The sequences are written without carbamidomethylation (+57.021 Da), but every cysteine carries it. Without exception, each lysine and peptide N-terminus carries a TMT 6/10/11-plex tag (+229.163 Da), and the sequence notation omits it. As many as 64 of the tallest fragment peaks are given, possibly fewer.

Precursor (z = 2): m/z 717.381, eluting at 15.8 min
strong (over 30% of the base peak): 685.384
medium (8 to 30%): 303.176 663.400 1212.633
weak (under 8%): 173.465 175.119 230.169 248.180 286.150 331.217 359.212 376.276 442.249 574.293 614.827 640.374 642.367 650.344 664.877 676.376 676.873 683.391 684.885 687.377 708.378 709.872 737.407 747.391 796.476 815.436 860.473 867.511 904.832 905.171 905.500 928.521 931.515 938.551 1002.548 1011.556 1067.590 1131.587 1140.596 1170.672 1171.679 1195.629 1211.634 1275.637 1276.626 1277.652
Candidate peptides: {"EM[Oxidation]LQLAAEQR": 0.99}
PTMs: oxidation on M2; Formula: C57[13C]4H105N16[15N]O20S; Calculated monoisotopic mass: 1432.7547 Da; Share of listed intensity explained: 67%; Backbone bonds with an ion: 9 of 9; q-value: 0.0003; From protein: alcohol dehydrogenase (NADP(+)) (CTHT_0000590, G0RYU3); Protein positions: 317-326; Residues the ladder does not order: none
Peaks accounted for: 175.119 [y(1)]; 230.169 [intact tag]; 286.150 [y(2)-NH3]; 303.176 [y(2)]; 331.217 [a(1)]; 359.212 [b(1)]; 442.249 [b(2)-CH4SO]; 574.293 [y(5)]; 683.391 [b(4)-CH4SO]; 685.384 [precursor-CH4SO 2+]; 687.377 [y(6)]; 708.378 [precursor-H2O 2+]; 747.391 [b(4)]; 796.476 [b(5)-CH4SO]; 815.436 [y(7)]; 860.473 [b(5)]; 867.511 [b(6)-CH4SO]; 928.521 [y(8)]; 931.515 [b(6)]; 938.551 [b(7)-CH4SO]; 1002.548 [b(7)]; 1011.556 [y(9)-CH4SO]; 1067.590 [b(8)-CH4SO]; 1131.587 [b(8)]

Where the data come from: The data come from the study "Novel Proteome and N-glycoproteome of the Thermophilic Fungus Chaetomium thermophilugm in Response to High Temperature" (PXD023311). The sample derives from Thermochaetoides thermophila. For digestion, trypsin was used. The instrument in this experiment was Q Exactive Plus; ions were fragmented by HCD.